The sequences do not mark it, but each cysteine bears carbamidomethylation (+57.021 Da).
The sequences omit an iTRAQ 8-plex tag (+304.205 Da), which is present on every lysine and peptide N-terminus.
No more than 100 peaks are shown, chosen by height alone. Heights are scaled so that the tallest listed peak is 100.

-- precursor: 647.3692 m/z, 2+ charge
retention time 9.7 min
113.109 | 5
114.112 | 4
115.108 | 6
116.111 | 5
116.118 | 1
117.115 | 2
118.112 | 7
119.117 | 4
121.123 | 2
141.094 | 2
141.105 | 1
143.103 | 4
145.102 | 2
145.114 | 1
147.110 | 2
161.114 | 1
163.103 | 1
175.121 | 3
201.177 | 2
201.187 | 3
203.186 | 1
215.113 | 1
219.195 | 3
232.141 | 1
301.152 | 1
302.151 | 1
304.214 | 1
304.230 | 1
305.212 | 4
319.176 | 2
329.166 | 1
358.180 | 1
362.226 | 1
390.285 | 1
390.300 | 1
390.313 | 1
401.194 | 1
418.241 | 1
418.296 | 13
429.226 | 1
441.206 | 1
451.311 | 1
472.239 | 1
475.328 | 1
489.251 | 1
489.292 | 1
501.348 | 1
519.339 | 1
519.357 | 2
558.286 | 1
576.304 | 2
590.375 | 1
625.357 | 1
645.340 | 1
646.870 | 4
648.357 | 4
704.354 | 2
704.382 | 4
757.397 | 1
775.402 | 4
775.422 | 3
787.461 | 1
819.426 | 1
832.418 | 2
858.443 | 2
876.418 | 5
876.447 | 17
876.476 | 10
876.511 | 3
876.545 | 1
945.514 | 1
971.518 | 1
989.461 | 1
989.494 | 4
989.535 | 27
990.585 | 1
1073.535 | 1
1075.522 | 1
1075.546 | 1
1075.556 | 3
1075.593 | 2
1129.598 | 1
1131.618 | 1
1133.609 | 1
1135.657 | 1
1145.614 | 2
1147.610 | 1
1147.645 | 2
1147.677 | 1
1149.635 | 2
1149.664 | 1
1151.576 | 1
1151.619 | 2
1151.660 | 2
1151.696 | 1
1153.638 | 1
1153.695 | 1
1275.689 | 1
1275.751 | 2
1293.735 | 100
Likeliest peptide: ITAGASAVSGR
Probability: 0.99
Not ruled out: -
Modified residues: only the fixed ones
Formula: C47[13C]7H96N17[15N]O18
Explained intensity: 58%
Backbone bonds with an ion: 8 of 10
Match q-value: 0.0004
Source protein: RRM domain-containing protein (Ahy_Scaffold1g107411, A0A444WVS5)
Observed mass: 1292.724 Da
Residues whose order the peaks leave open: G4-A5, S6-A7
Assignments: [(113.109, "tag reporter"), (114.112, "tag reporter"), (115.108, "tag reporter"), (116.111, "tag reporter"), (116.118, "tag reporter"), (117.115, "tag reporter"), (118.112, "tag reporter"), (119.117, "tag reporter"), (121.123, "tag reporter"), (175.121, "y1"), (215.113, "y2-NH3"), (232.141, "y2"), (301.152, "int TAGA"), (302.151, "y3-NH3"), (305.212, "whole tag"), (319.176, "y3"), (390.300, "a1"), (418.241, "y4"), (418.296, "b1"), (519.339, "b2"), (576.304, "y6"), (590.375, "b3"), (704.382, "y8"), (757.397, "y9-H2O"), (775.402, "y9"), (787.461, "b6-H2O"), (858.443, "y10-H2O"), (876.447, "y10"), (876.511, "b7"), (1293.735, "precursor")]

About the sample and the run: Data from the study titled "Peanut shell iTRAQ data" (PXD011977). Sample species: Arachis hypogaea. Sample conditions: run type: fraction series; material: shell; extract: high-pH reversed-phase peptide fraction; itraq channels: mixed treatment conditions. The digesting enzyme was trypsin. The instrument was TripleTOF 5600.